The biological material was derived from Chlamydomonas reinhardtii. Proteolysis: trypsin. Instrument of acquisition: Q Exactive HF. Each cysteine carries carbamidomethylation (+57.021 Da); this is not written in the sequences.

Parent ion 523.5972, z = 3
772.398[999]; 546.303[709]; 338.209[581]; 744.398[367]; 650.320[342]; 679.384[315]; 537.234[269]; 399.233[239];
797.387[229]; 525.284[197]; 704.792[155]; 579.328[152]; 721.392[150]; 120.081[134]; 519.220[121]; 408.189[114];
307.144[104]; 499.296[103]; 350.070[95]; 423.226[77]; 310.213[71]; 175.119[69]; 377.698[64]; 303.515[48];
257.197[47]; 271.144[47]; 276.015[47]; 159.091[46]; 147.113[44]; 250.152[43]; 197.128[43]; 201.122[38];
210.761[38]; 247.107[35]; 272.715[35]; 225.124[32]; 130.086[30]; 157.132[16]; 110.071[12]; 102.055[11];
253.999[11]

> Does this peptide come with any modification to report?
None to report.

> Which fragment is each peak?
147.113 (y1 +K), 307.144 (y2 +C), 408.189 (y3 +T), 537.234 (y4 +E), 650.320 (y5 +L), 797.387 (y6 +F), 399.233 (b3 +RLE), 546.303 (b4 +F), 772.398 (b6 +PE), 130.086 (y1-NH3), 519.220 (y4-H2O), 377.698 (b6-H2O++), 102.055 (Imm-E), 120.081 (Imm-F)

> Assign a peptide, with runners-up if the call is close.
  RLEFPEFLETCK (near certain)